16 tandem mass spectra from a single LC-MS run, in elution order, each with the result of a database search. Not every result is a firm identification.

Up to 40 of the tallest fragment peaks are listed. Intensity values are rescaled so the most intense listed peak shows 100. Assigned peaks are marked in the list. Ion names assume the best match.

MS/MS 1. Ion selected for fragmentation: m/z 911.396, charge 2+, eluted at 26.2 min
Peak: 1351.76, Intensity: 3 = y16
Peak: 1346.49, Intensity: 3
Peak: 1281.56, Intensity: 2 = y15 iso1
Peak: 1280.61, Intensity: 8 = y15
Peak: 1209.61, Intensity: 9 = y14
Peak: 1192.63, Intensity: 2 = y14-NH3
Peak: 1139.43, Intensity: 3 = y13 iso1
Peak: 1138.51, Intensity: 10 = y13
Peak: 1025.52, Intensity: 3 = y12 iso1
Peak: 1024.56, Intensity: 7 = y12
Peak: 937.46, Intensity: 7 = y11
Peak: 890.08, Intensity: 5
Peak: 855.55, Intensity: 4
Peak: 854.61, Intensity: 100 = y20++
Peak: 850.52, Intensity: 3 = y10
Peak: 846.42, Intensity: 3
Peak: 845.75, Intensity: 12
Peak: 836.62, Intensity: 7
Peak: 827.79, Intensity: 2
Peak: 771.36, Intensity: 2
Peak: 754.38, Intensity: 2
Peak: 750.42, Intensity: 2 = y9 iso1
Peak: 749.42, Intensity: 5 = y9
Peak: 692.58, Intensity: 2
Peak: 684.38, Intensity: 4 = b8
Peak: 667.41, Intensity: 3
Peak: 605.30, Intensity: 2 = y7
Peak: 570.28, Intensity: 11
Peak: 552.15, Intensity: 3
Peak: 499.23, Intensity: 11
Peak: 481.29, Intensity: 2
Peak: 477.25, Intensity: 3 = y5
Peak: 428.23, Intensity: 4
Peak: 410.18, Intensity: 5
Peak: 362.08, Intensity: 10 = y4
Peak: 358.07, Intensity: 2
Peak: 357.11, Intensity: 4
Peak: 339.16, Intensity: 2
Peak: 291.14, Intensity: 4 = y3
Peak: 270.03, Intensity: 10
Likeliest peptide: [Carbamyl]-APGDSAAANSSTGSGADAGSK [favoured]

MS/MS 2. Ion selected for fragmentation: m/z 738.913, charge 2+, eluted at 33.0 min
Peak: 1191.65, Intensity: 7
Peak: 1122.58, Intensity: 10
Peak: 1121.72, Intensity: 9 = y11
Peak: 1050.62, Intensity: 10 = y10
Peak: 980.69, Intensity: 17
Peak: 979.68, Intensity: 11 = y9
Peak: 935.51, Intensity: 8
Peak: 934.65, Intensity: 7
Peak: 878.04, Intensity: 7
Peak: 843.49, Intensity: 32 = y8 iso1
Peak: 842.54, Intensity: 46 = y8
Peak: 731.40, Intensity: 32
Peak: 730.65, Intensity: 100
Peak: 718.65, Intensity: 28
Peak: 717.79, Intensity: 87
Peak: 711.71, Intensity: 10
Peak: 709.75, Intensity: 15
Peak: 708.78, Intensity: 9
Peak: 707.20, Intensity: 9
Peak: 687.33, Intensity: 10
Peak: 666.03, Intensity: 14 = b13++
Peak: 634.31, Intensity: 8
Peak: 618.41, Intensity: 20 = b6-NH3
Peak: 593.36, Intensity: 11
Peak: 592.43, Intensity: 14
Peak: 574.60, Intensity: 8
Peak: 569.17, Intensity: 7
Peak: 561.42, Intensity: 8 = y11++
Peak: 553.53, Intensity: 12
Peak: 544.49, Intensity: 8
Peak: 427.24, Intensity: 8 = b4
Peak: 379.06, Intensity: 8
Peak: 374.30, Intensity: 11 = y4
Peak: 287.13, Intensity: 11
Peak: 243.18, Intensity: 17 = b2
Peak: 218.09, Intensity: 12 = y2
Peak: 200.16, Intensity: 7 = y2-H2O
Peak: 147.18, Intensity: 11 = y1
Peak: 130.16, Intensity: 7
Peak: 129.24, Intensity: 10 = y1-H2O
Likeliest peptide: [Carbamyl]-AKLAAHPIEEVGAK [uncertain]; or AK[Carbamyl]LAAHPIEEVGAK [outside chance]
The fragments leave the site open.

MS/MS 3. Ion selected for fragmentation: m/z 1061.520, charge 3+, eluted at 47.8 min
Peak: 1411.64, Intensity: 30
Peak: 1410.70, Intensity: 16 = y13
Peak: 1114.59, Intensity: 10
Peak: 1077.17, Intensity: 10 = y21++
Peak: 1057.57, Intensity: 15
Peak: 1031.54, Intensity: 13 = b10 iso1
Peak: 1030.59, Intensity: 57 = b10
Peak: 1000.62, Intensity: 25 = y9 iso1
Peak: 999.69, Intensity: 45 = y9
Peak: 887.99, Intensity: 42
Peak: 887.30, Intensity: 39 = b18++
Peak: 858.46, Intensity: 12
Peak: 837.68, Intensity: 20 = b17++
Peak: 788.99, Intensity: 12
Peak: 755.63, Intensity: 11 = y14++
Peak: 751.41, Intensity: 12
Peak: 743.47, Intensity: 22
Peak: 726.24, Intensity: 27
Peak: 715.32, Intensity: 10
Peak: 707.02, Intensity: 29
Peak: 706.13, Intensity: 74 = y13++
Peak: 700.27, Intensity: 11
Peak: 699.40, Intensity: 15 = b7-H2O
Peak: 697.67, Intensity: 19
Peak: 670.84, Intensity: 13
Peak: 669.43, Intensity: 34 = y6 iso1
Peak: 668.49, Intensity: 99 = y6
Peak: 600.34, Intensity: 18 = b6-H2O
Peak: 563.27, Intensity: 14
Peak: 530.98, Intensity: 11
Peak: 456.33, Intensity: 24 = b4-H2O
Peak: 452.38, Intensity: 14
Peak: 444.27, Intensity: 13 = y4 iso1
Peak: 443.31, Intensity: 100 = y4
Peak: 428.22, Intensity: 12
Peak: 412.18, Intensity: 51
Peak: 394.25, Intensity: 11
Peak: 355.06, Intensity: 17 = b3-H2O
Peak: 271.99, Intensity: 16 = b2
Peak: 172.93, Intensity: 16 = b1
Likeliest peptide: [Carbamyl]-EVTTGSVNKAPSSNSGNVPAENPAYPQPAQK [uncertain]

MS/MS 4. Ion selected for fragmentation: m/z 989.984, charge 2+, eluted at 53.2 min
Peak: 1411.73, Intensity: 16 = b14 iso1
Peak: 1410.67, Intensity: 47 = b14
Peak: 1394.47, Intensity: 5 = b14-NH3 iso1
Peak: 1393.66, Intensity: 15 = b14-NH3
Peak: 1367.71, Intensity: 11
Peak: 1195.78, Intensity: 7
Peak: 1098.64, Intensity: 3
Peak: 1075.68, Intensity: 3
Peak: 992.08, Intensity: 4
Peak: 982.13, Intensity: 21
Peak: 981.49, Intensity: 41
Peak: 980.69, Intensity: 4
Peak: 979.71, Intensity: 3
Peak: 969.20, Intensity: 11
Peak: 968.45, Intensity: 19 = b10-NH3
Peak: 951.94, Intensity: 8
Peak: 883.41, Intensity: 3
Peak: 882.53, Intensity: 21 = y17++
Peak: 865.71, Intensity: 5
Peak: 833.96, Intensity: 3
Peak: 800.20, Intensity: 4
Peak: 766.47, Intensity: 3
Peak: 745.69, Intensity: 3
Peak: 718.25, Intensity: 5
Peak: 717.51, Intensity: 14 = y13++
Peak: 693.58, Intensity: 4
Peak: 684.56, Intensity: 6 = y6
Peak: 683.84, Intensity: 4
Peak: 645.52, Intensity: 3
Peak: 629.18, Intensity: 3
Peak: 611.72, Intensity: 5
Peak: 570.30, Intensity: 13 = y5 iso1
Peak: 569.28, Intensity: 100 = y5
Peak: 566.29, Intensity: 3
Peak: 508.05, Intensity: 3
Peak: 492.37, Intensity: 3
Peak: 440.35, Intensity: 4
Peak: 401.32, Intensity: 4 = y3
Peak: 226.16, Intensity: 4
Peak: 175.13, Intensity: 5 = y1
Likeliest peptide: [Carbamyl]-GDGSADVVQIRPGDPAPER [outside chance]

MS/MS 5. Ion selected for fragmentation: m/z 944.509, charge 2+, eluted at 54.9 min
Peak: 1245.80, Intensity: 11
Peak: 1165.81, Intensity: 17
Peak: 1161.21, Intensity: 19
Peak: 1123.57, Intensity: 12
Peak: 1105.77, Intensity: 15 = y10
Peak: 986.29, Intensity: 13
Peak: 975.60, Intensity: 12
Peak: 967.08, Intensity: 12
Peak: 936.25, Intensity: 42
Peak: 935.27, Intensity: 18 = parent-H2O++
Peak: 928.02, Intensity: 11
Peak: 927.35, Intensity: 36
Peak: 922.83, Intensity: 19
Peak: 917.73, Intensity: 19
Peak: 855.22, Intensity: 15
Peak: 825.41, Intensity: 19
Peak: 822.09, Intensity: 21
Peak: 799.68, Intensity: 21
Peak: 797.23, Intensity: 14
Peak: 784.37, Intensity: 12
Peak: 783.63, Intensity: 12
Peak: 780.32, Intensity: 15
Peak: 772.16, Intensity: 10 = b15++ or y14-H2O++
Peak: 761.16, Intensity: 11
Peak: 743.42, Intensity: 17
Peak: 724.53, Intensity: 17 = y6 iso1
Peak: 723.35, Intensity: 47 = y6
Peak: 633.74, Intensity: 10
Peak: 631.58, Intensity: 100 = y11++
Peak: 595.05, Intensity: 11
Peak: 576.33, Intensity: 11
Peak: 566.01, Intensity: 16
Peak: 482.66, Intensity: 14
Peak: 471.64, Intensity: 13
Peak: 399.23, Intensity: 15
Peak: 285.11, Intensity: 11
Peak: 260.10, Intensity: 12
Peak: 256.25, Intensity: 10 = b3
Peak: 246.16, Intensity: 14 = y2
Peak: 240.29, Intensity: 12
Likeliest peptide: AAIAAIDRPGLDYTNVAR selected as M+1 [favoured]

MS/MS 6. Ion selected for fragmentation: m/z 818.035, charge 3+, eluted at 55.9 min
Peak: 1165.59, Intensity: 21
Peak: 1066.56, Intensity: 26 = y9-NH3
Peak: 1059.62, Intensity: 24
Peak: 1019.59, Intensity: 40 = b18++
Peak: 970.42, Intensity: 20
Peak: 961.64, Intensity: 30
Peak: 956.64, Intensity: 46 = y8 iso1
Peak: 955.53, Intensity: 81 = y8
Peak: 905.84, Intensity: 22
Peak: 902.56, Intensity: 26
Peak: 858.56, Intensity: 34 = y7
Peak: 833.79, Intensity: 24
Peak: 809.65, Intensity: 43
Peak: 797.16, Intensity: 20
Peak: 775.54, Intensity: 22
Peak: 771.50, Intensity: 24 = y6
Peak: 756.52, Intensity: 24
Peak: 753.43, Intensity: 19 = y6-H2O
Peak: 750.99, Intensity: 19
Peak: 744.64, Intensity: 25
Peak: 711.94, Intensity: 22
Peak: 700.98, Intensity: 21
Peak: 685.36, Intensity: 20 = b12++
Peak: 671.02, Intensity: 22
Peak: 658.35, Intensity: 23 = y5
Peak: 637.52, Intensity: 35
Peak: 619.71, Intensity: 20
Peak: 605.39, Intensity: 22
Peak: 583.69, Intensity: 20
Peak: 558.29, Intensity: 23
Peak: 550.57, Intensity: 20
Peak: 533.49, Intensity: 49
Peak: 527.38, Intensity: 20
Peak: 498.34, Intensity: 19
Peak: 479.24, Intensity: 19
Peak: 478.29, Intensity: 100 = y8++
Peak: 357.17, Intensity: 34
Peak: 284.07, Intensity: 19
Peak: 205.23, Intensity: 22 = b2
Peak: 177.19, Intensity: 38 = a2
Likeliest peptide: GFMTTIHSYTN[Deamidated]DQPSLDQMHK [uncertain]; or GFMTTIHSYTNDQ[Deamidated]PSLDQMHK [outside chance]
The fragments leave the site open.

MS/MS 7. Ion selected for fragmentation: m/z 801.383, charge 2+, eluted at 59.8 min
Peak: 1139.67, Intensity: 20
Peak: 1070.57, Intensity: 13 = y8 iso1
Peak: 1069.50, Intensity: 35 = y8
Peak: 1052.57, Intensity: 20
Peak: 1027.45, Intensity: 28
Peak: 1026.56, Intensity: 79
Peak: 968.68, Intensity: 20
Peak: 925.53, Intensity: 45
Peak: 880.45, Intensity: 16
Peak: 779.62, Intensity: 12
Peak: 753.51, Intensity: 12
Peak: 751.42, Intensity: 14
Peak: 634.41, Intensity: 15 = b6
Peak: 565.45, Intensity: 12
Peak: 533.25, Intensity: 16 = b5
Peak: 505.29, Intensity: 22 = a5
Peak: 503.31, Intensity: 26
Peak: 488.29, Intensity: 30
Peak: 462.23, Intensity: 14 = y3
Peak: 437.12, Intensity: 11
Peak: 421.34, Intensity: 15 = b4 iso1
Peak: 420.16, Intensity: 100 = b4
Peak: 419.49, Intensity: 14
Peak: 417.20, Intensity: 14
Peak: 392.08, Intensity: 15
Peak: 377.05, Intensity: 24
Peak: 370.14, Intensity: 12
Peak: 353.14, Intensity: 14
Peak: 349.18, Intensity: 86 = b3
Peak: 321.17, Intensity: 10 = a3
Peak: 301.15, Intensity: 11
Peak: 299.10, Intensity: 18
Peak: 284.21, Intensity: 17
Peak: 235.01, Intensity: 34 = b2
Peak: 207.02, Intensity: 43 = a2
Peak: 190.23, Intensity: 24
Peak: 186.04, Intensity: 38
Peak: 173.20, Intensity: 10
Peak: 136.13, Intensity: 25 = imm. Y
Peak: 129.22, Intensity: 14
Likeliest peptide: AYNAITGDYK[Carbamyl]WEK [uncertain]; or AYNAITGDYKWEK[Carbamyl] [outside chance]
The fragments leave the site open.

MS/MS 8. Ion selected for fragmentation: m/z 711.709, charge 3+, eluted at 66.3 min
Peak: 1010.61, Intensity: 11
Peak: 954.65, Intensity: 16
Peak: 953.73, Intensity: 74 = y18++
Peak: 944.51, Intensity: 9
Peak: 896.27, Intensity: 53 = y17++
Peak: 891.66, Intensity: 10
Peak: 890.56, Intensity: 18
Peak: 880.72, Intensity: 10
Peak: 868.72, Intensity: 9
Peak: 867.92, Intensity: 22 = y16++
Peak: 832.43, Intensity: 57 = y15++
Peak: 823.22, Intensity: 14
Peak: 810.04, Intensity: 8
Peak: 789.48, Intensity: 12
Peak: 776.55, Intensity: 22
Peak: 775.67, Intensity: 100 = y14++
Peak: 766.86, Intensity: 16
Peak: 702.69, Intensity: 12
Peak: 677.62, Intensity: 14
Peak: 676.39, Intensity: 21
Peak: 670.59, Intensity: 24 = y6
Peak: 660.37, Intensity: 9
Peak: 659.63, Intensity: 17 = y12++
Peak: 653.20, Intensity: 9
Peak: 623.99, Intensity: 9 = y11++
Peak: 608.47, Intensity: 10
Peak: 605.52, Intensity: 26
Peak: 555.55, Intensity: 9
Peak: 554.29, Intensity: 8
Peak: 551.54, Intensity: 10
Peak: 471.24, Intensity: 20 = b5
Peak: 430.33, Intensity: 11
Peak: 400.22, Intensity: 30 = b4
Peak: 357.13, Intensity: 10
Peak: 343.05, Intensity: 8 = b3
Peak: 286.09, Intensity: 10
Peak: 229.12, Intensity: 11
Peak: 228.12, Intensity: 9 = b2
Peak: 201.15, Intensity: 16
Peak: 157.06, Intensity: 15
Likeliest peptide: [Carbamyl]-ALDGAIMTAPAHRDPELLAK [uncertain]

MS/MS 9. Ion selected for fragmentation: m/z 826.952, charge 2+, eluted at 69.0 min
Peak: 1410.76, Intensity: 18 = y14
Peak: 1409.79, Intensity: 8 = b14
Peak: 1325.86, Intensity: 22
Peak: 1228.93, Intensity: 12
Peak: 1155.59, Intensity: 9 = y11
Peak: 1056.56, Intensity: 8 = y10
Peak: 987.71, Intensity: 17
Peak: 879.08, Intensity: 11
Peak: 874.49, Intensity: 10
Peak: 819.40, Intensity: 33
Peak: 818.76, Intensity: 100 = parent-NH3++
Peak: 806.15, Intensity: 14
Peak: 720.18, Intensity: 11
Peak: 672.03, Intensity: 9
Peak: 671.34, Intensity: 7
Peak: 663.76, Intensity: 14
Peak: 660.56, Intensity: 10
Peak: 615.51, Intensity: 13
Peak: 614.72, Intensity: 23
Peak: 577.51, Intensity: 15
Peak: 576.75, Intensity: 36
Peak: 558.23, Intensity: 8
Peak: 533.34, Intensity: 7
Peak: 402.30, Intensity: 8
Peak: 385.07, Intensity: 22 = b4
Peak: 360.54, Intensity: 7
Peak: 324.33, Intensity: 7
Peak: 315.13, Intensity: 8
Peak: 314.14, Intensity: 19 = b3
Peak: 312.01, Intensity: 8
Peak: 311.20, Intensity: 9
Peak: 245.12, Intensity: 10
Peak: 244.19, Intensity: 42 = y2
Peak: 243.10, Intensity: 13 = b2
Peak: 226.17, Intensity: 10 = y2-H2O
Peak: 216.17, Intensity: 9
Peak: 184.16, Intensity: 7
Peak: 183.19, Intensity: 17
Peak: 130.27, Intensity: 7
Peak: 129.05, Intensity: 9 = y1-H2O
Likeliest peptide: [Carbamyl]-QAAALVNKDLGGLDPK [uncertain]

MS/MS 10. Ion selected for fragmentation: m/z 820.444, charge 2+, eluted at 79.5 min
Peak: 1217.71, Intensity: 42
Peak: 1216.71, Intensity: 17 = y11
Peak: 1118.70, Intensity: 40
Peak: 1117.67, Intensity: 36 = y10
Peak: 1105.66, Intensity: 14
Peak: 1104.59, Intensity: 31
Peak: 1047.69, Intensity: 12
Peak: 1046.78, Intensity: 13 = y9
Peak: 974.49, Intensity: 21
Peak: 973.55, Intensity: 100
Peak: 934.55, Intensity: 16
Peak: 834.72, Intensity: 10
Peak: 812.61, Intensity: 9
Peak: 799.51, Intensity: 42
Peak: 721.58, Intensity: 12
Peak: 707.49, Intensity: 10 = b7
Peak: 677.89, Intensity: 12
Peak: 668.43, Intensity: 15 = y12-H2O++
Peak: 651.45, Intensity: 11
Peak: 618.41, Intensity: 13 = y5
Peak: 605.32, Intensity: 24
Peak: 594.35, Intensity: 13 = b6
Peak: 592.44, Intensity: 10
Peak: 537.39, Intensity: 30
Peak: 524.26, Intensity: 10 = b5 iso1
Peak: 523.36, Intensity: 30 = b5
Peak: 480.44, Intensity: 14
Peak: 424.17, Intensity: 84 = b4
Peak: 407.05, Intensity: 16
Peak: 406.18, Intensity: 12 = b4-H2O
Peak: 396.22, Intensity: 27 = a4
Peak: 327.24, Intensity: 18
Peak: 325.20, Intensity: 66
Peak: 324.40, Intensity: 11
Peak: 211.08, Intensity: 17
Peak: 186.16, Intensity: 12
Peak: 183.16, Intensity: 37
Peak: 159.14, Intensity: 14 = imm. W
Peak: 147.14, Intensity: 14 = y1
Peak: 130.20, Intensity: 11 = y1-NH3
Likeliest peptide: [Carbamyl]-GVSHVALVTDATWLK [favoured]

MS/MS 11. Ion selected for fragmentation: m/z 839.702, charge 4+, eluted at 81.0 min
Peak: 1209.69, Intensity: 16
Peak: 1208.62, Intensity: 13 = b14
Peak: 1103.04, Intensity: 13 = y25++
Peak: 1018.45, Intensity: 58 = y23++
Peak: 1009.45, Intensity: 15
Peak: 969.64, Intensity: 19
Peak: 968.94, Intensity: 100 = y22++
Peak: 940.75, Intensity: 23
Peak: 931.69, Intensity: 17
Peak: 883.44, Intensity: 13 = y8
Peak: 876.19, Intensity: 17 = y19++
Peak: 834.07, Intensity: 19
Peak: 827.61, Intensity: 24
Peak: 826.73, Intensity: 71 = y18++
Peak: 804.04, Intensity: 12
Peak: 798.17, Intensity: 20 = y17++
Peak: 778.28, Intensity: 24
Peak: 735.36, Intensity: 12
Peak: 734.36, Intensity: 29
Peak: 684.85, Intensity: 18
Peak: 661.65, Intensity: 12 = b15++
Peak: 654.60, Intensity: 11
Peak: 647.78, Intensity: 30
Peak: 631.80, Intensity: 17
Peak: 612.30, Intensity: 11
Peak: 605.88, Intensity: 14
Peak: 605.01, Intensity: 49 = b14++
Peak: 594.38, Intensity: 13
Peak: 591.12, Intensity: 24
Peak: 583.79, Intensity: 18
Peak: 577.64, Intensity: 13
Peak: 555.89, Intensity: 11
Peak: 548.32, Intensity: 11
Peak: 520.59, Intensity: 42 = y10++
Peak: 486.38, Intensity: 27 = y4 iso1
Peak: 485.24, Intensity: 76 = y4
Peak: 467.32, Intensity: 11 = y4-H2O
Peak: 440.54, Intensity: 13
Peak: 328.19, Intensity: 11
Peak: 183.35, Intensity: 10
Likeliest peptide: GAAEGDRVAGPIGGIVGGAVGGAVGGVN[Deamidated]GVLGIDPGRR [probable]
Calculated mass: 3354.7756 Da; Share of listed intensity explained: 55%; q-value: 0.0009

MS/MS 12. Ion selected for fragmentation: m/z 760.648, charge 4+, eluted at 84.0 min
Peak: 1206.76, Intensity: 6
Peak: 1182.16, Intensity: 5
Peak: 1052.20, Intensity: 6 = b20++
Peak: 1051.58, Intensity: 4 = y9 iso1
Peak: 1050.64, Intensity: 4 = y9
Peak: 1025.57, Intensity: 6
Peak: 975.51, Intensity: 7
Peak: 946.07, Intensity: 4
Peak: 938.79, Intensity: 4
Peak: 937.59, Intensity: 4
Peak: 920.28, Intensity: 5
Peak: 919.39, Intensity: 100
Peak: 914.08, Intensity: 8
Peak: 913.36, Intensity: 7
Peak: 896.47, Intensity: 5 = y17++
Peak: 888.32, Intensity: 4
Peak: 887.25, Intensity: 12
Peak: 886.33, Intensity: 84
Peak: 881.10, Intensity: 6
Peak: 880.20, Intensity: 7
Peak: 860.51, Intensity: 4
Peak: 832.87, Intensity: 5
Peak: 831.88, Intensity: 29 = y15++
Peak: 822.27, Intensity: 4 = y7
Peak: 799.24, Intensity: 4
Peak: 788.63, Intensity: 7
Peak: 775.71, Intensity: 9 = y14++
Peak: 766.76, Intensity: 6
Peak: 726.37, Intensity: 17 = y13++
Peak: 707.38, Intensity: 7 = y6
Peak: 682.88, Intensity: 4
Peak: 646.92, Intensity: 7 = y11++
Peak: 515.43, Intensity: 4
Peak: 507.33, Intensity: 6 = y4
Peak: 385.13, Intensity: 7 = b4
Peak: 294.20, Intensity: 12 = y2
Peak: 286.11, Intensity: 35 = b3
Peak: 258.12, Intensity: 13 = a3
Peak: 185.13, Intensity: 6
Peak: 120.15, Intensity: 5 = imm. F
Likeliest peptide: N[Deamidated]GIVYTLDRTDGALVSANKLDDTVNVFK [secure]
Calculated mass: 3038.5560 Da; Share of listed intensity explained: 36%

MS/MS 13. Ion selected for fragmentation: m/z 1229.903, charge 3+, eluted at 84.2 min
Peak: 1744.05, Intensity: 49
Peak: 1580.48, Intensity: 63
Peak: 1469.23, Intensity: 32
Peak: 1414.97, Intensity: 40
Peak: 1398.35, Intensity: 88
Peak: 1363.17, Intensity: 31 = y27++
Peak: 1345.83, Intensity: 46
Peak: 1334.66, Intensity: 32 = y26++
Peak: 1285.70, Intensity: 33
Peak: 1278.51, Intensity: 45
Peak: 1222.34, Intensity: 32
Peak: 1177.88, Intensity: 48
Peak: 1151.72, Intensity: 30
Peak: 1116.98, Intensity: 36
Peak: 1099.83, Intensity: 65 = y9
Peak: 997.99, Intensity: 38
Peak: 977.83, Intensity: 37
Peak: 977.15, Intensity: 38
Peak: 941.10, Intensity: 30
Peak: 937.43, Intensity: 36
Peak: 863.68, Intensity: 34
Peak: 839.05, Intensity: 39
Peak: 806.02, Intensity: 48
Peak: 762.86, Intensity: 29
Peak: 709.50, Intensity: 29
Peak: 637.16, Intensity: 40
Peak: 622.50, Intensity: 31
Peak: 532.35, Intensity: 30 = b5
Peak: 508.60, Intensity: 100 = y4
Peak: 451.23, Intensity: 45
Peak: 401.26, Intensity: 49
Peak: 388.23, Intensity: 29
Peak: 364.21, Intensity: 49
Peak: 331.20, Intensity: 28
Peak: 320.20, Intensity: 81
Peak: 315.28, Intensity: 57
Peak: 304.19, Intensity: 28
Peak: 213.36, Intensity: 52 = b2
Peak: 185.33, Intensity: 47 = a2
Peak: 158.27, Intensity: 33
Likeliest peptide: VIDGFMAQTGDPTGTGSGGSELPDLNAEFN[Deamidated]AEPHVR [outside chance]; or VIDGFMAQTGDPTGTGSGGSELPDLN[Deamidated]AEFNAEPHVR [outside chance]
The fragments leave the site open.

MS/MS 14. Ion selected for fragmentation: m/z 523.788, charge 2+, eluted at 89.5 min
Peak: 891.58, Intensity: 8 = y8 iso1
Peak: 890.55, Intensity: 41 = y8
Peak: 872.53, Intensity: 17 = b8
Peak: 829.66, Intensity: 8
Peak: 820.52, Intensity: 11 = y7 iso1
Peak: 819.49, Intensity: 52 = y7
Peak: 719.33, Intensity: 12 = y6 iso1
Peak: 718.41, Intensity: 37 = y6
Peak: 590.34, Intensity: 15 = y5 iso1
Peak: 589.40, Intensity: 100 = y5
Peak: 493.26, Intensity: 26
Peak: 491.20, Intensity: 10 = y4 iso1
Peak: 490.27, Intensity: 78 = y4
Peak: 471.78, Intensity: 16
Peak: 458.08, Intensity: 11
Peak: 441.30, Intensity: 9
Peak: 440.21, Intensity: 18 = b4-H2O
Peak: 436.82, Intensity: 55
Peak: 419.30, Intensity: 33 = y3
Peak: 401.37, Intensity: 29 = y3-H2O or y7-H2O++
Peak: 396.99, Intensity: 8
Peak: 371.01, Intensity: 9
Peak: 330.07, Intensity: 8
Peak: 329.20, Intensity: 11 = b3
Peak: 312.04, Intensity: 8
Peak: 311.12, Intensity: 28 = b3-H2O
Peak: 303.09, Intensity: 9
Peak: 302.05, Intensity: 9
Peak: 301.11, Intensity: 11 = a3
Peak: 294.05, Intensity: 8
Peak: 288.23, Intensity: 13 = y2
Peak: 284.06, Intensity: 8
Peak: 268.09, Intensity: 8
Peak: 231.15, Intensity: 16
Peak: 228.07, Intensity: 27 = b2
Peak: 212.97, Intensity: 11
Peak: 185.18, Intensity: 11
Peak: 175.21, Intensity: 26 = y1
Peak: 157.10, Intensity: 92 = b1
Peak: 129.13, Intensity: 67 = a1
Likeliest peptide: [Carbamyl]-LATEVAMLR [probable]
Calculated mass: 1045.5590 Da; Share of listed intensity explained: 76%; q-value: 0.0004

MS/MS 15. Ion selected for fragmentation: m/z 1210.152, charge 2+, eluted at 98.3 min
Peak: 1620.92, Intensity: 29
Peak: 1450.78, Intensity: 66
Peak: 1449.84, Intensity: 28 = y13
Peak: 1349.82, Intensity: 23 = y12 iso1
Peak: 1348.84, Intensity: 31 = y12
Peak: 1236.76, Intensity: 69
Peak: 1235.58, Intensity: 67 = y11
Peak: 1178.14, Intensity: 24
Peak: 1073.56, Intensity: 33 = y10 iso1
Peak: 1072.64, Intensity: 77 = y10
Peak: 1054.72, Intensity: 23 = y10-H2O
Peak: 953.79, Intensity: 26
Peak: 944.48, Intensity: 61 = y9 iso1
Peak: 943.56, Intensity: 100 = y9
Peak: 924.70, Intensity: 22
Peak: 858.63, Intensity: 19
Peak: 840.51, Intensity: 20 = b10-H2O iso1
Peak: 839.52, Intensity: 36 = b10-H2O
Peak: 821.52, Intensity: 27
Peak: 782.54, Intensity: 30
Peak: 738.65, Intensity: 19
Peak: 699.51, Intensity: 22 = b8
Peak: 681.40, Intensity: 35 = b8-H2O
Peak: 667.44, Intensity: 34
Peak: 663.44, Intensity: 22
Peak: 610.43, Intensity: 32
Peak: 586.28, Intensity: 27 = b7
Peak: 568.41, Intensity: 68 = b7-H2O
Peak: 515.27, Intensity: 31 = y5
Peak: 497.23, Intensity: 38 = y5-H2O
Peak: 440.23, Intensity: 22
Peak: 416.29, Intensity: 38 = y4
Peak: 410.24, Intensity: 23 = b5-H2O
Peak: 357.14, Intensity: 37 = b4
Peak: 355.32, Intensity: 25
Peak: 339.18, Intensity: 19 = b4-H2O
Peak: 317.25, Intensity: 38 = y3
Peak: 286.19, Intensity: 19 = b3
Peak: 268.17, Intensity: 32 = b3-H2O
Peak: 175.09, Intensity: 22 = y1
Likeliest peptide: ATLAATGLTGITLYEPAEMVVAAR [secure]
Calculated mass: 2418.2828 Da; Share of listed intensity explained: 67%

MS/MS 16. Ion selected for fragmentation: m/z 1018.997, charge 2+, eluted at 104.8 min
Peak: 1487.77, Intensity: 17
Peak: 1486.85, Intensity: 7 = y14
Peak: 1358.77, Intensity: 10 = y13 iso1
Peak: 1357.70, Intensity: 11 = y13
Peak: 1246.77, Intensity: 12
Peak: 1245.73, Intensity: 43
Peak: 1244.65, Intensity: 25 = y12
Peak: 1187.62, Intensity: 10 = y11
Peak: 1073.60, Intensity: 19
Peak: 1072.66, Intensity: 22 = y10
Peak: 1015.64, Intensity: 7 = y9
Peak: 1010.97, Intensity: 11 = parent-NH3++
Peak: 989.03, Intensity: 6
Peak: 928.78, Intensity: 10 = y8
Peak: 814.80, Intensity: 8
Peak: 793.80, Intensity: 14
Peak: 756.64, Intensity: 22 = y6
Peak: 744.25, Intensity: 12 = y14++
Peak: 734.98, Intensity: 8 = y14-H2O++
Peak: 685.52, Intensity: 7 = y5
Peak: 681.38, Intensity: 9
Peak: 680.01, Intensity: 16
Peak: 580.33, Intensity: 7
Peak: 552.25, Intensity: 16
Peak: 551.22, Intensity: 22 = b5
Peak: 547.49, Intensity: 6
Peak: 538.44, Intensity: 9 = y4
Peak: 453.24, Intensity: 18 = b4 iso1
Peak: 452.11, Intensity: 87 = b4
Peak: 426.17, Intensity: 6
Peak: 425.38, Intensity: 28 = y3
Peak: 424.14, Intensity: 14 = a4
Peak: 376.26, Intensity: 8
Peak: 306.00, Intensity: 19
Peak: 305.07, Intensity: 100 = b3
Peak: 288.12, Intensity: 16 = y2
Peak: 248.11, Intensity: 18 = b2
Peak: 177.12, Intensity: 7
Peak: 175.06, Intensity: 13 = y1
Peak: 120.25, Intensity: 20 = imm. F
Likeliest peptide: [Carbamyl]-GFGFVELGDGSGDAFLHIR [probable]
Calculated mass: 2035.9752 Da; Share of listed intensity explained: 70%; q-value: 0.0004

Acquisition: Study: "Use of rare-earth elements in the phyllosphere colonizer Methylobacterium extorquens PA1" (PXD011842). Biological source: Methylorubrum extorquens PA1. Sample conditions: strain: PA1; material: bacterial cells. Proteins were digested with trypsin. The peptide ions were fragmented by HCD; the mass spectrometer was Orbitrap Fusion. Fragment m/z values are accurate only to about 0.5.